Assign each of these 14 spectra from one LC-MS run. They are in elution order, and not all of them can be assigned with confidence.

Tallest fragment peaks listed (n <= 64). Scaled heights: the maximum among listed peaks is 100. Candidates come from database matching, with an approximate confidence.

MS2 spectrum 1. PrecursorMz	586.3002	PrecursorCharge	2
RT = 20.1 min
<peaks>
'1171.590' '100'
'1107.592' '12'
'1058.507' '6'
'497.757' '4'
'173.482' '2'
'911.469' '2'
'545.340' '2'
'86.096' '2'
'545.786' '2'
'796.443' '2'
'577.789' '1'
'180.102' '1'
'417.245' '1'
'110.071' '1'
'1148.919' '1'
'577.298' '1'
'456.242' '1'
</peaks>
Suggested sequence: IM(ox)DNHKERI, probability 90%
Observed mass: 1170.586 Da; Stretches of unproven order: N4-H5, E7-I9
Annotation: 86.096 (immonium L/I), 110.071 (immonium H), 417.245 (y3), 456.242 (y7^2+), 545.340 (y4), 577.298 (parent-H2O^2+), 577.789 (parent-NH3^2+), 796.443 (y6), 911.469 (y7), 1058.507 (y8), 1171.590 (parent)

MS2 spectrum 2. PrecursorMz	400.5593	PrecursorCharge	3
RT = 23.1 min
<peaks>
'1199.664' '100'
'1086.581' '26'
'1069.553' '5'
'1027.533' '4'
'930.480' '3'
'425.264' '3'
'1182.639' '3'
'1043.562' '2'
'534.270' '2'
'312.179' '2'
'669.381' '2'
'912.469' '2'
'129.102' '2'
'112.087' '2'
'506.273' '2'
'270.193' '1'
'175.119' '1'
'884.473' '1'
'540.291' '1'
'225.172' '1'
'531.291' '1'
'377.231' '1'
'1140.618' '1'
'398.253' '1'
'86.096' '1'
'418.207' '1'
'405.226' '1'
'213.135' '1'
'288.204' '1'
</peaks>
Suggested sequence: unknown
Observed mass: 1198.656 Da

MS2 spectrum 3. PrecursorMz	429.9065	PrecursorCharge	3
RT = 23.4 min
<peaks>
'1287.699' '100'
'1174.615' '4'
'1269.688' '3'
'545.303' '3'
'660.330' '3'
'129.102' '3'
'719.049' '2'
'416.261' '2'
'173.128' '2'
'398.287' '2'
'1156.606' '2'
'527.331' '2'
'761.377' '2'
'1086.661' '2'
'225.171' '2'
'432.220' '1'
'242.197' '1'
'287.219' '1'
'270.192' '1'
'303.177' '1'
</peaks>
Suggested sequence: RIKETDEQRL, probability 90%
Observed mass: 1286.698 Da; Stretches of unproven order: R1-I2, Q8-R9
Annotation: 242.197 (a2), 270.192 (b2), 398.287 (b3), 416.261 (y3), 527.331 (b4), 545.303 (y4), 660.330 (y5), 761.377 (y6), 1156.606 (b9), 1287.699 (parent)

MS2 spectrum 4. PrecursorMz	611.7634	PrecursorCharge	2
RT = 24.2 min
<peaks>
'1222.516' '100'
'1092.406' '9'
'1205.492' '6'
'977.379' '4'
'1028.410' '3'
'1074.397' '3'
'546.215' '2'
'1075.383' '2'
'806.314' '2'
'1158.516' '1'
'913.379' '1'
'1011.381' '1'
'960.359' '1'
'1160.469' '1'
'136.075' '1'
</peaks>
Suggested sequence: KM(ox)HDYDGNNL, probability 90%
Observed mass: 1221.512 Da; Stretches of unproven order: K1-D6, G7-N8
Annotation: 136.075 (immonium Y), 546.215 (b9^2+), 806.314 (b6), 913.379 (b8-CH4SO), 960.359 (b8-NH3), 977.379 (b8), 1074.397 (b9-NH3), 1222.516 (parent)

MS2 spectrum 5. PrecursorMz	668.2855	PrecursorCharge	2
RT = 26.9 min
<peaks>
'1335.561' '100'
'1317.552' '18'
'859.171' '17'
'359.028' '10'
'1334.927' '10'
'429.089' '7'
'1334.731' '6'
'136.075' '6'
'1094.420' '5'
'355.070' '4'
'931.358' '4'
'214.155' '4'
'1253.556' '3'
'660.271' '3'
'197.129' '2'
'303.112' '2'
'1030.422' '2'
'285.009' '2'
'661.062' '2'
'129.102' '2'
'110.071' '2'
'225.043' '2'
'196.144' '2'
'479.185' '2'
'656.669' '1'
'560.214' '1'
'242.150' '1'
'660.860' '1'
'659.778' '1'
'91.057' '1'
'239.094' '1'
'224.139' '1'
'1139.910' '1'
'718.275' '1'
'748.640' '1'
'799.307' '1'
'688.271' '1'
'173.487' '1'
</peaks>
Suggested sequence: QLYDQQEQHM(ox), probability 90%
Observed mass: 1334.556 Da; Stretches of unproven order: Q1-L2, D4-Q5, E7-Q8, H9-M10
Annotation: 110.071 (immonium H), 136.075 (immonium Y), 214.155 (a2), 224.139 (b2-H2O), 242.150 (b2), 303.112 (y2), 560.214 (y4), 659.778 (parent-NH3^2+), 688.271 (y5), 799.307 (y6-NH3), 931.358 (y7), 1030.422 (y8-CH4SO), 1094.420 (y8), 1335.561 (parent)

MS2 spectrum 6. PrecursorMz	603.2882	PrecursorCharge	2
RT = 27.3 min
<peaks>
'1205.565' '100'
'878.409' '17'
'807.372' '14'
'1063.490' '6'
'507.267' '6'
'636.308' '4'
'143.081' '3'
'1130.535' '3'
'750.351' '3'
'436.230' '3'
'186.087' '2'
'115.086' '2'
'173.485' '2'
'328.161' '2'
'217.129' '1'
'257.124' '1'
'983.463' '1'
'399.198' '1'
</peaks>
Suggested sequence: AAGQAGNEAGRFG, probability 99%
Observed mass: 1204.562 Da; Stretches of unproven order: G3-Q4, G10-R11
Annotation: 115.086 (a2), 143.081 (b2), 257.124 (internal-AGQ), 328.161 (b4), 399.198 (b5), 436.230 (y4), 507.267 (y5), 636.308 (y6), 750.351 (y7), 807.372 (y8), 878.409 (y9), 983.463 (b11), 1063.490 (y11), 1130.535 (b12), 1205.565 (parent)

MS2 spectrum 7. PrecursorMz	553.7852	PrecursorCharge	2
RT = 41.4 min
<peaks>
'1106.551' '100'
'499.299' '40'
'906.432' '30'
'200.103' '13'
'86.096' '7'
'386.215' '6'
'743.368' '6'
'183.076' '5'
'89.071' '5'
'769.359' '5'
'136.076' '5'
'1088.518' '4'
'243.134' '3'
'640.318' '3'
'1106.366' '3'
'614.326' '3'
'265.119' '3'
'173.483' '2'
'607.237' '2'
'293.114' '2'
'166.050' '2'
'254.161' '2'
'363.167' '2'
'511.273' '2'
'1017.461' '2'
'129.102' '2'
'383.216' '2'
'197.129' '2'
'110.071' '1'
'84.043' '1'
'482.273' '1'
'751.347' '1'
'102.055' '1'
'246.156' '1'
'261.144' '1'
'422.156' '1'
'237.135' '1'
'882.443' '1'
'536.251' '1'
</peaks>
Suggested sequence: (pyro)-QLLEEQHRA, probability 90%
Observed mass: 1105.556 Da; Stretches of unproven order: Q1-L2, R8-A9
Annotation: 84.043 (a1), 86.096 (immonium L/I), 102.055 (immonium E), 110.071 (immonium H), 197.129 (a2), 246.156 (y2), 383.216 (y3), 511.273 (y4), 640.318 (y5), 751.347 (y6-H2O), 769.359 (y6), 882.443 (y7)
Probable second peptide in the scan: AQYEDPRNL/2 at m/z 553.27, with 200.103 (b2), 363.167 (b3), 499.299 (y4), 607.237 (b5), 614.326 (y5), 743.368 (y6), 906.432 (y7)

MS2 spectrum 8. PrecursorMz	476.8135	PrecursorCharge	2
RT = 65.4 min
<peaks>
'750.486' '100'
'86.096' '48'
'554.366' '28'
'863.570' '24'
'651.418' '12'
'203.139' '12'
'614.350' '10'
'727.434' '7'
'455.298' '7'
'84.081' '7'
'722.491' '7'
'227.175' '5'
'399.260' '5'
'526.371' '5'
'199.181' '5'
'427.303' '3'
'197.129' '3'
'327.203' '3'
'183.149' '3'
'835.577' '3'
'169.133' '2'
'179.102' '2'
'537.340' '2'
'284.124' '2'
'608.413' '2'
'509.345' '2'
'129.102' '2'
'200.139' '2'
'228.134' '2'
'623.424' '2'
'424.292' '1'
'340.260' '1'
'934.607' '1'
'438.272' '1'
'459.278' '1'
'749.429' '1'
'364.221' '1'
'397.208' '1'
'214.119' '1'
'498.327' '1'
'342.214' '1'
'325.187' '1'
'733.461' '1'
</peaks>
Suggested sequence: KVNIVPVIA, probability 99%
Observed mass: 951.612 Da; Stretches of unproven order: K1-N3
Annotation: 84.081 (immonium K-NH3), 86.096 (immonium L/I), 169.133 (internal-VP-CO), 197.129 (internal-VP), 200.139 (internal-NI-CO), 203.139 (y2), 214.119 (internal-VN), 228.134 (internal-NI), 325.187 (b3-NH3), 327.203 (internal-VNI), 342.214 (b3), 399.260 (y4), 427.303 (a4), 438.272 (b4-NH3), 455.298 (b4), 498.327 (y5), 526.371 (a5), 537.340 (b5-NH3), 554.366 (b5), 623.424 (a6), 651.418 (b6), 722.491 (a7), 733.461 (b7-NH3), 750.486 (b7), 835.577 (a8), 863.570 (b8)

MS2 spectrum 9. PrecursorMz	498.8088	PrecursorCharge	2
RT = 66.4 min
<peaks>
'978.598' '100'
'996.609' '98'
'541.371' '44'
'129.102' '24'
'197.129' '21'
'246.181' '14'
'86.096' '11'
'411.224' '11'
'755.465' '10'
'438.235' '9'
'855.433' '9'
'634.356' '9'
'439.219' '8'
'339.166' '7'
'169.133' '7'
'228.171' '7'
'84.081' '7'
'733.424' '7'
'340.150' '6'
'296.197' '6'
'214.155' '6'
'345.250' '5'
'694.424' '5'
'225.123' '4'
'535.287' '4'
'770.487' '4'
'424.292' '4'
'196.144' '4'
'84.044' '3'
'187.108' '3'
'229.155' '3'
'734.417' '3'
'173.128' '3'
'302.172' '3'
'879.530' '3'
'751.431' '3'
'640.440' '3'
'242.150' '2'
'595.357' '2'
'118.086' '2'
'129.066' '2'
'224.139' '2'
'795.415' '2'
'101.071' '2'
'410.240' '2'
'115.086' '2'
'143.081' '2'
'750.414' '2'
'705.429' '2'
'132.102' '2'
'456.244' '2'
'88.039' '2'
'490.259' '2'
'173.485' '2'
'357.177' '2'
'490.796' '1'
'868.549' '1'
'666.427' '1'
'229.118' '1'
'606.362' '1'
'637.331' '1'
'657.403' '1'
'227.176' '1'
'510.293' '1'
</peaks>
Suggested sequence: QLDVPVVKV, probability 99%
Observed mass: 995.603 Da; Stretches of unproven order: P5-V6
Annotation: 84.044 (immonium Q-NH3), 84.081 (immonium K-NH3), 86.096 (immonium L/I), 88.039 (immonium D), 101.071 (a1), 118.086 (y1), 214.155 (a2), 224.139 (b2-H2O), 225.123 (b2-NH3), 228.171 (y2-H2O), 229.155 (y2-NH3), 242.150 (b2), 246.181 (y2), 296.197 (internal-VPV), 339.166 (b3-H2O), 340.150 (b3-NH3), 345.250 (y3), 357.177 (b3), 411.224 (internal-DVPV), 424.292 (internal-PVVK), 438.235 (b4-H2O), 439.219 (b4-NH3), 456.244 (b4), 535.287 (b5-H2O), 541.371 (y5), 634.356 (b6-H2O), 640.440 (y6), 733.424 (b7-H2O), 751.431 (b7), 755.465 (y7), 868.549 (y8), 879.530 (b8), 996.609 (parent)

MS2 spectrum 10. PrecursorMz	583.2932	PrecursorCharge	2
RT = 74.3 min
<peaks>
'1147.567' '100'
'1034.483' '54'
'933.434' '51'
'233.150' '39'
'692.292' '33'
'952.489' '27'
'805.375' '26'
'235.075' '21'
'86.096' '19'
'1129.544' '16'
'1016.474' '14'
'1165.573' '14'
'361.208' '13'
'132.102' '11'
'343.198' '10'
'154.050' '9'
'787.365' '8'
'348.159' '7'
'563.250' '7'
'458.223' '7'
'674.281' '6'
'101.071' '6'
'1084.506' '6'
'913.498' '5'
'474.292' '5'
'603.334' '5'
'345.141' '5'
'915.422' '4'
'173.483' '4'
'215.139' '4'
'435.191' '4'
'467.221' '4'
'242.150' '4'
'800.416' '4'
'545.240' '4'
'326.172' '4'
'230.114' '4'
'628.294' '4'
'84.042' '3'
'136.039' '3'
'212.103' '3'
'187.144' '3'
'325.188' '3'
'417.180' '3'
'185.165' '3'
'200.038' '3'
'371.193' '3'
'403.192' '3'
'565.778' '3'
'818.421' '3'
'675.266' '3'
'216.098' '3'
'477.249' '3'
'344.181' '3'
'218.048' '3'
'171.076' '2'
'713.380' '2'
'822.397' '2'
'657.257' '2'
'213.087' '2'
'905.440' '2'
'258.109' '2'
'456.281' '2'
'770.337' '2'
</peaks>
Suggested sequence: SM(ox)LSQEIQTL, probability 99%
Observed mass: 1164.572 Da; Stretches of unproven order: S1-M2
Annotation: 86.096 (immonium L/I), 101.071 (immonium Q), 132.102 (y1), 171.076 (b2-CH4SO), 212.103 (internal-QT-H2O), 215.139 (y2-H2O), 216.098 (internal-SQ), 230.114 (internal-QT), 233.150 (y2), 235.075 (b2), 242.150 (internal-IQ), 258.109 (internal-QE), 343.198 (y3-H2O), 344.181 (y3-NH3), 345.141 (internal-SQE), 348.159 (b3), 361.208 (y3), 371.193 (b4-CH4SO), 417.180 (b4-H2O), 435.191 (b4), 456.281 (y4-H2O), 458.223 (internal-LSQE), 474.292 (y4), 545.240 (b5-H2O), 563.250 (b5), 603.334 (y5), 628.294 (b6-CH4SO), 674.281 (b6-H2O), 675.266 (b6-NH3), 692.292 (b6), 713.380 (y6-H2O), 787.365 (b7-H2O), 800.416 (y7-H2O), 805.375 (b7), 818.421 (y7), 905.440 (a8), 913.498 (y8-H2O), 915.422 (b8-H2O), 933.434 (b8), 1016.474 (b9-H2O), 1034.483 (b9), 1165.573 (parent)

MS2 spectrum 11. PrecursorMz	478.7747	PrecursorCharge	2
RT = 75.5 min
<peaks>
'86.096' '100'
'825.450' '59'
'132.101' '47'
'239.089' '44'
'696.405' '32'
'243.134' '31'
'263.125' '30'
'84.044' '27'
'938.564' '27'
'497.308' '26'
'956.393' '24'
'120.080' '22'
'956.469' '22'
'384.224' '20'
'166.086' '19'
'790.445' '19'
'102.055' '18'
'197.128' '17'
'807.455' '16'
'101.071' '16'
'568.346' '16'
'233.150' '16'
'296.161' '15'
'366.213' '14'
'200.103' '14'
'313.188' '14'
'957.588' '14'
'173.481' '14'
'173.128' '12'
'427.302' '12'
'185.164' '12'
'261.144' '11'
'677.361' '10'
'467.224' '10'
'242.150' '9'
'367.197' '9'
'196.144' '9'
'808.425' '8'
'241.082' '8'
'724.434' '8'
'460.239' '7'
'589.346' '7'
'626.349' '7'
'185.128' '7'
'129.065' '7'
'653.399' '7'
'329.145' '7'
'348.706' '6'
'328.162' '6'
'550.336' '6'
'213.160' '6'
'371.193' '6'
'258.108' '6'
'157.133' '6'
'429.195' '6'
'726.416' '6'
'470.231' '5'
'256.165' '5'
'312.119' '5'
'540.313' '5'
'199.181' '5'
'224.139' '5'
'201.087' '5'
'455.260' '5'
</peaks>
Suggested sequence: QIAAIAQEL, probability 99%
Observed mass: 955.535 Da; Stretches of unproven order: Q1-I2
Annotation: 84.044 (immonium E-H2O), 86.096 (immonium L/I), 101.071 (a1), 102.055 (immonium E), 132.101 (y1), 157.133 (internal-IA-CO), 185.128 (internal-IA), 200.103 (internal-AQ), 224.139 (b2-H2O), 242.150 (b2), 243.134 (y2-H2O), 256.165 (internal-IAA), 258.108 (internal-QE), 261.144 (y2), 296.161 (b3-NH3), 313.188 (b3), 329.145 (internal-AQE), 366.213 (b4-H2O), 367.197 (b4-NH3), 371.193 (y3-H2O), 384.224 (b4), 460.239 (y4), 497.308 (b5), 550.336 (b6-H2O), 568.346 (b6), 626.349 (y6-H2O), 696.405 (b7), 808.425 (b8-NH3), 825.450 (b8)

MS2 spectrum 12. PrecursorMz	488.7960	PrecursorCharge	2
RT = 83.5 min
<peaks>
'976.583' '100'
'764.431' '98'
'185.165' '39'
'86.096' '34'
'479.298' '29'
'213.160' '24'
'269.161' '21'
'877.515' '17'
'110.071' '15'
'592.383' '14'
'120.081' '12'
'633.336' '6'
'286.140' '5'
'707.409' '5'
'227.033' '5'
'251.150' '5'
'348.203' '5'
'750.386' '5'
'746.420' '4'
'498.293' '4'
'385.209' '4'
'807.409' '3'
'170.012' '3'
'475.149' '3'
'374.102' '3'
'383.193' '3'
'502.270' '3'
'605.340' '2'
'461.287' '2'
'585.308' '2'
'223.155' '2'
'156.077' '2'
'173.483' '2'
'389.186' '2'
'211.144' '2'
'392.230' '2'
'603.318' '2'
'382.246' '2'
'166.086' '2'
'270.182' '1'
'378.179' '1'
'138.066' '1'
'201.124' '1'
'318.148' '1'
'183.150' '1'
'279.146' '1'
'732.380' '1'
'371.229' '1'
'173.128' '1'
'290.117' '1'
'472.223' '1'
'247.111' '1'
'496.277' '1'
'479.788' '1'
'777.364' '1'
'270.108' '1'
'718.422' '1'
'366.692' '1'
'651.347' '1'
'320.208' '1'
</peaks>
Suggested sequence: VLGDIPLHL, probability 99%
Observed mass: 975.577 Da; Stretches of unproven order: H8-L9
Annotation: 86.096 (immonium L/I), 110.071 (immonium H), 183.150 (internal-IP-CO), 185.165 (a2), 211.144 (internal-IP), 213.160 (b2), 251.150 (y2-H2O), 269.161 (y2), 270.182 (b3), 286.140 (internal-LGD), 348.203 (internal-PLH), 382.246 (y3), 383.193 (internal-GDIP), 385.209 (b4), 461.287 (y4-H2O), 479.298 (y4), 479.788 (parent-H2O^2+), 498.293 (b5), 592.383 (y5), 707.409 (y6), 746.420 (y7-H2O), 764.431 (y7), 877.515 (y8), 976.583 (parent)

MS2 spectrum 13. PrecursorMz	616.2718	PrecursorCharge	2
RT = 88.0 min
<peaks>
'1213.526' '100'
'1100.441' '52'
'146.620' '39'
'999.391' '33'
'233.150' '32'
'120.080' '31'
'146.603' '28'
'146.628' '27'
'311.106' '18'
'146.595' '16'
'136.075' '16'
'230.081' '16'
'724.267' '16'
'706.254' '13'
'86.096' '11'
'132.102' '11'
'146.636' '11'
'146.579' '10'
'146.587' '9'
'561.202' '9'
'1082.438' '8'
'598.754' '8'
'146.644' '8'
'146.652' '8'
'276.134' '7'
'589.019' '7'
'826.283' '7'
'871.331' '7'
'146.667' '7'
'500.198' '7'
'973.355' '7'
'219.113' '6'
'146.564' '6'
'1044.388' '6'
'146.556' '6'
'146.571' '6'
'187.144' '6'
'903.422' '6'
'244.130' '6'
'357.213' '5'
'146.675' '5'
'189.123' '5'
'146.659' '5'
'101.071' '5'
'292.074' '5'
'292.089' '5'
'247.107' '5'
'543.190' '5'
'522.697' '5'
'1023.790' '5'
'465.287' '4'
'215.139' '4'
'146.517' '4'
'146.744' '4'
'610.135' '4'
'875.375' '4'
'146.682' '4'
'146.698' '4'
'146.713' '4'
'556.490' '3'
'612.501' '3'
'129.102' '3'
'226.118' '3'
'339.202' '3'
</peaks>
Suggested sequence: YM(ox)YSYFQTL, probability 99%
Observed mass: 1230.529 Da; Stretches of unproven order: Y1-M2, Y3-S4
Annotation: 86.096 (immonium L/I), 101.071 (immonium Q), 120.080 (immonium F), 132.102 (y1), 136.075 (immonium Y), 215.139 (y2-H2O), 233.150 (y2), 247.107 (b2-CH4SO), 311.106 (b2), 543.190 (b4-H2O), 561.202 (b4), 706.254 (b5-H2O), 724.267 (b5), 871.331 (b6), 903.422 (y7-H2O), 999.391 (b7), 1082.438 (b8-H2O), 1100.441 (b8)

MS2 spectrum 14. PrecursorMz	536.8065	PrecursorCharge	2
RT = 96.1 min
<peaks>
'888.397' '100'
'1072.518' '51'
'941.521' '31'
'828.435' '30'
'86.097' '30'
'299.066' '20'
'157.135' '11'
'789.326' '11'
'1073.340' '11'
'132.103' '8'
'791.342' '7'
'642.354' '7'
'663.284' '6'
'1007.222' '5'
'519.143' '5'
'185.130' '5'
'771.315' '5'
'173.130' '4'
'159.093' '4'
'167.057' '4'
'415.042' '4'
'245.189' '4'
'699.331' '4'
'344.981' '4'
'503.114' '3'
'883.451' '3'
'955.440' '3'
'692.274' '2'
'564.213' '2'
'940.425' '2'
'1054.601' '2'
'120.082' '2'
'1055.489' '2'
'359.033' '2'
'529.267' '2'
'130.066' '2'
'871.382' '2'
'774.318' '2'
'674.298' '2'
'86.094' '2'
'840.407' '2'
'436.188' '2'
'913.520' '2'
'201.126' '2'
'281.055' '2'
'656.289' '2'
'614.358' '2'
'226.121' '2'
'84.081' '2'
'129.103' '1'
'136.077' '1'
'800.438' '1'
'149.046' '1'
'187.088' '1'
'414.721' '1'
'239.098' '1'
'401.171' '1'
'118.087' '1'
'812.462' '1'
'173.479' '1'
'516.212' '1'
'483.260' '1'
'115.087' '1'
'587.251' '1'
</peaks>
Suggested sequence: KLGDDIWII, probability 90%
Observed mass: 1071.598 Da; Stretches of unproven order: K1-D5
Annotation: 84.081 (immonium K-NH3), 86.097 (immonium L/I), 132.103 (y1), 159.093 (immonium W), 245.189 (y2), 401.171 (internal-LGDD), 414.721 (b7^2+), 529.267 (b5), 614.358 (a6), 642.354 (b6), 800.438 (a7), 828.435 (b7), 913.520 (a8), 941.521 (b8)

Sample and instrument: The sample under study is from Homo sapiens. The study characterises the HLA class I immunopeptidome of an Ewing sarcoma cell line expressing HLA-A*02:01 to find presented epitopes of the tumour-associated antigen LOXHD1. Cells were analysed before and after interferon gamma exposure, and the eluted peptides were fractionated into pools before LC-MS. The sample: run type: fraction series; strain: SK-N-MC expressing HLA-A*02:01; material: cells; health: Ewing sarcoma; treatment: untreated; extract: HLA class I peptides (bb7.2 immunoprecipitation); fraction: 2. The peptides under study were measured in the absence of a protease digestion step. Source instrument: Orbitrap Fusion.